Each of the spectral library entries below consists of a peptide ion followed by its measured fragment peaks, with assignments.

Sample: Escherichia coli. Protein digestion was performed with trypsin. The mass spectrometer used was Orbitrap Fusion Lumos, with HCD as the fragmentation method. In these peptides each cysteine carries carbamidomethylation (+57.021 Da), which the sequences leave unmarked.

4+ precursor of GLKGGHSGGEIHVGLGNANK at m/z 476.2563
157.134,0.20; 178.285,0.80; 178.290,1.00; 200.176,0.18; 242.187,0.39 <internal LK>; 261.662,0.41
275.659,0.25 <b6^2+>; 292.170,0.11; 377.529,0.42 <b12^3+>; 410.552,0.15 <b13^3+>; 433.980,0.17; 440.719,0.23 <b10^2+>
467.496,0.13; 467.997,0.19; 471.753,0.61 <precursor-H2O^4+>; 472.004,0.69 <precursor-NH3^4+>; 481.740,0.12; 495.012,0.12
497.261,0.17 <b11^2+>; 503.259,0.22 <y5>; 524.276,0.20 <b17^3+>; 535.272,0.14 <y17^3+>; 535.605,0.26; 551.794,0.23
565.791,0.22 <b12^2+>; 566.293,0.30 <b12^2+ isotope>; 571.964,0.12; 577.970,0.36 <y18^3+>; 586.299,0.12; 593.844,0.13
607.844,0.14; 616.343,0.17 <y6>; 633.336,0.16 <y13^2+>; 643.361,0.30; 673.365,0.70 <y7>; 676.852,0.32 <y14^2+>
772.433,0.31 <y8>; 786.409,0.16; 993.515,0.12 <b11>; 1825.086,0.12
ID confidence: 0.99

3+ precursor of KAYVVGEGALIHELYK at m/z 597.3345
157.134,0.29; 178.288,0.45; 185.129,0.37; 242.151,0.48 <internal GAL>; 298.214,0.26; 345.186,0.21 <y5^2+>
426.273,0.29; 517.283,1.00; 522.300,0.27 <y9^2+>; 535.292,0.37; 535.626,0.41; 537.291,0.46
539.357,0.18; 552.305,0.17 <y4>; 591.661,0.77 <precursor-NH3^3+>; 615.332,0.24 <y11^2+>; 625.320,0.55; 625.822,0.68
664.867,0.35 <y12^2+>; 681.862,0.59; 682.364,0.61; 689.364,0.66 <y5>; 714.401,0.20 <y13^2+>; 740.915,0.18 <b14^2+>
745.892,0.31; 746.393,0.45; 766.399,0.35; 795.933,0.51 <y14^2+>; 802.446,0.55 <y6>; 802.936,0.25
804.428,0.19 <b8>; 822.447,0.17 <b15^2+>; 831.452,0.64 <y15^2+>; 875.465,0.48 <b9>; 915.533,0.31 <y7>; 988.549,0.31 <b10>
1033.557,0.35; 1043.593,0.21 <y9>; 1229.657,0.29 <y11>; 1328.725,0.19 <y12>
ID confidence: 0.99

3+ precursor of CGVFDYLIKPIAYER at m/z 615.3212
178.287,0.26; 218.060,0.37 <b2>; 288.204,0.21; 289.134,0.16 <a3>; 317.129,0.48 <b3>; 360.193,0.09
374.704,0.17 <y6^2+>; 388.188,0.11; 426.167,0.10 <internal FDY>; 438.752,0.18 <y7^2+>; 471.226,0.12; 489.236,0.17
523.949,0.11; 538.264,0.10 <y4>; 542.263,0.10; 585.792,0.18; 606.837,0.35; 609.315,0.29 <precursor-H2O^3+>
623.317,0.16; 633.369,0.28 <y10^2+>; 642.334,0.39; 677.853,0.43; 678.354,0.47; 690.882,0.26 <y11^2+>
693.305,0.14; 728.377,0.76; 728.878,0.77; 748.401,1.00 <y6>; 755.469,0.20; 764.417,0.83 <y12^2+>
764.918,0.95 <y12^2+ isotope>; 813.951,0.30 <y13^2+>; 814.453,0.35 <y13^2+ isotope>; 830.364,0.11; 842.461,0.25 <y14^2+>; 842.963,0.31 <y14^2+ isotope>
855.373,0.10 <b7>; 876.496,0.35 <y7>; 943.448,0.09; 989.580,0.21 <y8>
ID confidence: 0.99

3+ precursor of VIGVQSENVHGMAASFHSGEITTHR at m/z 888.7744
178.287,1.00; 185.165,0.32 <a2>; 213.160,0.20 <b2>; 270.182,0.24 <b3>; 341.256,0.15 <a4>; 355.071,0.07
369.251,0.14 <b4>; 429.090,0.11; 514.275,0.09 <y4>; 519.262,0.09 <y9^2+>; 760.352,0.08; 766.024,0.07
766.360,0.14; 799.382,0.09; 801.381,0.08 <y15^2+>; 801.883,0.10 <y15^2+ isotope>; 812.717,0.12; 813.424,0.11 <y7>
818.055,0.43 <y23^3+>; 855.749,0.11 <y24^3+>; 869.445,0.34; 869.910,0.34 <y16^2+>; 876.376,0.07; 882.768,0.14 <precursor-H2O^3+>
882.930,0.08 <b17^2+>; 883.099,0.25 <precursor-NH3^3+>; 883.433,0.46 <y8-NH3>; 900.455,0.25 <y8>; 919.946,0.08; 976.465,0.07 <y18^2+>
976.968,0.20; 1037.519,0.07 <y9>; 1040.987,0.23 <y19^2+>; 1075.994,0.07 <y20-NH3^2+>; 1084.504,0.38 <y20^2+>; 1139.529,0.11 <y21-H2O^2+>
1140.022,0.35 <y21-NH3^2+>; 1148.533,0.38 <y21^2+>; 1218.066,0.12 <y23-NH3^2+>; 1226.578,0.39 <y23^2+>
ID confidence: 0.99